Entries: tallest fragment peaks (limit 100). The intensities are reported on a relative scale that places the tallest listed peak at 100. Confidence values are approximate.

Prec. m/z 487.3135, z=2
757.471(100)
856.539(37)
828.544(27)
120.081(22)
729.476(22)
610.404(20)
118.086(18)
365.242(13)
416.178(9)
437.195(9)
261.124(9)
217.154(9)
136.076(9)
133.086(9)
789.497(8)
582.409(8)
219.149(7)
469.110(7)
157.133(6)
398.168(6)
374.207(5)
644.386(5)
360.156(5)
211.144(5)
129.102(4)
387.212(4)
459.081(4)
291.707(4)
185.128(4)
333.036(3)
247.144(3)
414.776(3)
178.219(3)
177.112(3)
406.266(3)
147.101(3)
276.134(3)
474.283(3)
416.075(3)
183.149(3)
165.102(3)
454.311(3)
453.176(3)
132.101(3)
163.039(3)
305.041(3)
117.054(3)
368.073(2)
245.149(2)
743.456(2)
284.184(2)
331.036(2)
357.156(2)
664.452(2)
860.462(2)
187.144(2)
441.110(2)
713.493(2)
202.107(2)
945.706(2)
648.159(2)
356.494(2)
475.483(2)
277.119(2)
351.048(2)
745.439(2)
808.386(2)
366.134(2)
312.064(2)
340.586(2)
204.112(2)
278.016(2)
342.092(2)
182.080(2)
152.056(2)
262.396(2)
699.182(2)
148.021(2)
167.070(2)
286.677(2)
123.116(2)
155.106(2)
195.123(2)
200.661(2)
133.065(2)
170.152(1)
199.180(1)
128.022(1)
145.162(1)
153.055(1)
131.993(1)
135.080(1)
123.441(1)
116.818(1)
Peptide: ALLRGVFVV [near certain]
Modifications: none
Molecular formula: C47H80N12O10
Calculated monoisotopic mass: 972.6120 Da
Error: +0.4 ppm
Precursor neutral mass: 972.612 Da
What each peak is: y1 (118.09), y2 (217.15), y7 (789.50), b2 (185.13), b4 (454.31), b6 (610.40), b7 (757.47), b8 (856.54), b4-17^2 (219.15), a2 (157.13), a6 (582.41), a7 (729.48), a8 (828.54), internal VF (247.14), imm F (120.08)

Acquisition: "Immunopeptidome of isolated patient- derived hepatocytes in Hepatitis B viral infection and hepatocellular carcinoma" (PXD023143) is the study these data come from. The material is from Homo sapiens. Recorded for this sample: extract: HLA-I bound peptides (immunoprecipitation). Which protease was used? None; the peptides were measured undigested. Note that the data were acquired on Orbitrap Fusion Lumos with HCD fragmentation.